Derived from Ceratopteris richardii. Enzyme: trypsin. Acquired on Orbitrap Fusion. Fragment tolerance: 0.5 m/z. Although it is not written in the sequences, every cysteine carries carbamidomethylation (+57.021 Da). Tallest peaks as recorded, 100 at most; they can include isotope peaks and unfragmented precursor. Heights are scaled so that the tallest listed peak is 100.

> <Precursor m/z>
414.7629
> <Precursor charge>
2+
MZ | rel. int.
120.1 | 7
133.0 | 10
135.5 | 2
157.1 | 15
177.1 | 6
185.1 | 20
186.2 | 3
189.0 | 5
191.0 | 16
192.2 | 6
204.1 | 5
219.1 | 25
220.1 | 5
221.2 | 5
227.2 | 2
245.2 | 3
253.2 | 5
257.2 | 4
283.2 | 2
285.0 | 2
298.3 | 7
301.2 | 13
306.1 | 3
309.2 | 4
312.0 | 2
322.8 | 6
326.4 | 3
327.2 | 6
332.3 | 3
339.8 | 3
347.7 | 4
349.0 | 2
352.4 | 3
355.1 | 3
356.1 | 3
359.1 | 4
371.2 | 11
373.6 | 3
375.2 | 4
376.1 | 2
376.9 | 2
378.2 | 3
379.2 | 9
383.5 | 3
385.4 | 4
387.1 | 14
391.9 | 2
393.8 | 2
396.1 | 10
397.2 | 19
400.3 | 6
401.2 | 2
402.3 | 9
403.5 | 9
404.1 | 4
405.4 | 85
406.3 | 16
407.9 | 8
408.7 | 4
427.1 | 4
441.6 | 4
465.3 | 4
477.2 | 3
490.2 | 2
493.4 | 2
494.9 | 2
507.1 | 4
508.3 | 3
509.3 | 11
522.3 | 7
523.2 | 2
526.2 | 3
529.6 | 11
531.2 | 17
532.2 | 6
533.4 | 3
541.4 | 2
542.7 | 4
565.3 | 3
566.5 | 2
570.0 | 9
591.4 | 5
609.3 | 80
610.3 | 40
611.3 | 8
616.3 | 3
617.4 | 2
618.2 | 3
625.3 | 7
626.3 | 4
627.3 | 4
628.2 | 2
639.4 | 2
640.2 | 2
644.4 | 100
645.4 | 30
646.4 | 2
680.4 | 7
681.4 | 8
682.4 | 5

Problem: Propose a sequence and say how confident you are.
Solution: ALLEVVGK
How sure: 99%

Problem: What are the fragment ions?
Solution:
  204.1 y(2)
  402.3 y(4)
  531.2 y(5)
  644.4 y(6)
  379.2 y(7)^2
  185.1 b(2)
  298.3 b(3)
  526.2 b(5)
  625.3 b(6)
  157.1 a(2)
  405.4 precursor-H2O^2
  532.2 y(5) iso1
  645.4 y(6) iso1

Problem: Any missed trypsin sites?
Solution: No missed sites.

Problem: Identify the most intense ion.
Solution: m/z 644.4 is due to y(6), that is, the last 6 residues (LEVVGK), charge 1+.

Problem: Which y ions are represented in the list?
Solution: y2, y4, y5, y6 and y7.